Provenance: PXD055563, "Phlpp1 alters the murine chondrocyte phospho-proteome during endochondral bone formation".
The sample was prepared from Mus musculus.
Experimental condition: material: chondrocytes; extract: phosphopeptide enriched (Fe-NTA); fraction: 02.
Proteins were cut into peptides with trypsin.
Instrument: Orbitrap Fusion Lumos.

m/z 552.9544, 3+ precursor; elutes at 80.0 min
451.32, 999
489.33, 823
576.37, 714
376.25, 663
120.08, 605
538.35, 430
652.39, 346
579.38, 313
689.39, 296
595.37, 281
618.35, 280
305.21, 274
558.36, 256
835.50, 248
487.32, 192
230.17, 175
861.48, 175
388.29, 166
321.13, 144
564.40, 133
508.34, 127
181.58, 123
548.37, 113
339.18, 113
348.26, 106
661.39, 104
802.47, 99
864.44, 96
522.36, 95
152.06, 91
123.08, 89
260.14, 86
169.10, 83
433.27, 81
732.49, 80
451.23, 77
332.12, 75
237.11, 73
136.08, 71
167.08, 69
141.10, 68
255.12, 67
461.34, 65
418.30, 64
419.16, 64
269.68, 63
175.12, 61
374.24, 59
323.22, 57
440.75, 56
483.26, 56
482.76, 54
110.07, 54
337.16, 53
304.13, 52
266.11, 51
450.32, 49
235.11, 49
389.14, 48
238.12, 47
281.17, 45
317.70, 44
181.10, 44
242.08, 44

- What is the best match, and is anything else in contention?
  * [TMTpro]-ALSFS[Phospho]DGGSK[TMTpro] (95%)

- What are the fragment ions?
  y1 (451.32), b2 (489.33), b3 (576.37), b1 (376.25), imm. F (120.08), y2 (538.35), y4 (652.39), y3 (595.37), intact tag (305.21), b3-H2O (558.36), a3 (548.37), a1 (348.26), a2 (461.34), y2^2 (269.68), int SF (235.11), y4-H2O^2 (317.70)

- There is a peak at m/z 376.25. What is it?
  The ion at m/z 376.25 is b1, corresponding to the first residue (A), charge 1+.

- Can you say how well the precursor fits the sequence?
  The error is -0.2 ppm relative to the theoretical m/z of 552.9545.

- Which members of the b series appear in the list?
  b1, b2 and b3.